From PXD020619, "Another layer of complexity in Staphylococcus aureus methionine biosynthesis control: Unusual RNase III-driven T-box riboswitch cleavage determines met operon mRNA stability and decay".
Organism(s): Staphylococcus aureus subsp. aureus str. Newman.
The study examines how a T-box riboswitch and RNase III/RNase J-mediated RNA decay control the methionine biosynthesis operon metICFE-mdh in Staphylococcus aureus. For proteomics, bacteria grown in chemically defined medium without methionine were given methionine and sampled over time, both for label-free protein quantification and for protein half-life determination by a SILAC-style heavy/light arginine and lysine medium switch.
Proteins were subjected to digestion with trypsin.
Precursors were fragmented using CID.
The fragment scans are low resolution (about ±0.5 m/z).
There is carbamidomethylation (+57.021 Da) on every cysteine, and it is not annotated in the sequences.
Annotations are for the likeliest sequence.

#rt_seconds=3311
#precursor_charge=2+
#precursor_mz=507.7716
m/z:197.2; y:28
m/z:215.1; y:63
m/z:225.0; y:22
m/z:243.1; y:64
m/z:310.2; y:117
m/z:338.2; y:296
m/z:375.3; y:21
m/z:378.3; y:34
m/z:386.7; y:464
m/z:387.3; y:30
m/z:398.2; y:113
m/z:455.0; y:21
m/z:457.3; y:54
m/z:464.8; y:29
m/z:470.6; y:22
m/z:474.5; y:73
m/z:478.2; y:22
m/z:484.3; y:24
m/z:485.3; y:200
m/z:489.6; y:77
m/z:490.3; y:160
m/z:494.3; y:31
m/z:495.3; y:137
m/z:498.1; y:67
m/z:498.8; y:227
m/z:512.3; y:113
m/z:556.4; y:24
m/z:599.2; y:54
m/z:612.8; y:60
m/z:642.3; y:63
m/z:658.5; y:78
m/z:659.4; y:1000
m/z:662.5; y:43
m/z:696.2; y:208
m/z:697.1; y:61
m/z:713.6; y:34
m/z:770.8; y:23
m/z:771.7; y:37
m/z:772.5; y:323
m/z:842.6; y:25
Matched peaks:
  659.4 y5
  386.7 y6^2+
  772.5 y6
  338.2 b3-H2O
  498.8 precursor-H2O^2+
  485.3 b4-H2O
  495.3 y4-NH3
  398.2 y3
  512.3 y4
  243.1 b2
  642.3 y5-NH3
  215.1 a2
  494.3 y4-H2O
  842.6 b7-H2O
Call: EIIFNNEK(+8)
Posterior probability: 0.99
Calculated mass: 1013.5273 Da | Precursor error: +1.3 ppm | Backbone bonds with an ion: 4 of 7 | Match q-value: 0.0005 | From protein: MutT/nudix family protein (NWMN_1571, A0A0H3KGZ4) | Taxon: Staphylococcus aureus | Neutral mass: 1013.529 Da | Residues whose order the peaks leave open: E1-I2, N6-K8